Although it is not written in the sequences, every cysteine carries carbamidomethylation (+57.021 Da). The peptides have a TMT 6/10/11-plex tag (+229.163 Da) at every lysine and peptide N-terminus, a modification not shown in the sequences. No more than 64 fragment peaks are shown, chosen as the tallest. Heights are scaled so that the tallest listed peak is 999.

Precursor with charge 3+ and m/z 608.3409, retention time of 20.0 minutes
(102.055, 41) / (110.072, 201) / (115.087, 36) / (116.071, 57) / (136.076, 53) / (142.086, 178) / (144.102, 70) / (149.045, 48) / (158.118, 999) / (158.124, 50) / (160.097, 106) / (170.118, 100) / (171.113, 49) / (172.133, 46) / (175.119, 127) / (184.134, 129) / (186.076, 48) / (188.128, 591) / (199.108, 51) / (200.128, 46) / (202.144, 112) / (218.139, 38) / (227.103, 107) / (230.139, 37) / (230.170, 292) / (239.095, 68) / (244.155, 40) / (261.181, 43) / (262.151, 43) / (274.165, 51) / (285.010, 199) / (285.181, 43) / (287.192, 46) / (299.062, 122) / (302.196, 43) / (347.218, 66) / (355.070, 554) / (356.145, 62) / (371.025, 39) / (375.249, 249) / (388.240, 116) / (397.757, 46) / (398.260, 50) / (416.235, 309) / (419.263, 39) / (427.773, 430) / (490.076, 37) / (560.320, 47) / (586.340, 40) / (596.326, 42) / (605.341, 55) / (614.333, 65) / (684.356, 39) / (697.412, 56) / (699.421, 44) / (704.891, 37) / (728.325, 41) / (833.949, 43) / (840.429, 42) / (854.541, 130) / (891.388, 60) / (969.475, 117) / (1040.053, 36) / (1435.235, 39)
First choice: GEPTPEEPPKQR
Est. probability: 99%
PTMs: only the fixed ones | Formula: C74[13C]8H133N19[15N]2O25 | Monoisotopic mass: 1821.9991 Da | Mass error: +1.0 ppm | Backbone bonds with an ion: 6 of 11 | Source protein: Tumor necrosis factor alpha-induced protein 3 (Tnfaip3, Q60769) | Location: 735-746 | Species: Mus musculus | Order not fixed by the main ion series: P3-T4, P5-E6, P8-Q11
Labelled peaks:
mz,ion
102.055,immonium E
175.119,y1
230.170,cleaved tag
287.192,b1
356.145,internal-PEE
388.240,a2
416.235,b2
419.263,y5-NH3^2
427.773,y5^2
586.340,a4
596.326,b4-H2O
605.341,y8^2
614.333,b4
840.429,b6
854.541,y5
969.475,b7

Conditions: This sample is of Mus musculus origin. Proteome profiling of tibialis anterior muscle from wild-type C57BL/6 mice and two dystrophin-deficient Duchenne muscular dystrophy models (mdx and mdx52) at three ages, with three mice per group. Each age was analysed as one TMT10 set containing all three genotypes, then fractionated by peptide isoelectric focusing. Conditions of this sample: strain: C57BL/6 background; material: tibialis anterior muscle; health: mixed: healthy and Duchenne muscular dystrophy models; multiplexed genotypes: wild type, mdx, mdx52 (3 mice each); fraction: IEF fraction 69. Digestion protease: trypsin. Recorded with HCD fragmentation (instrument: Q Exactive).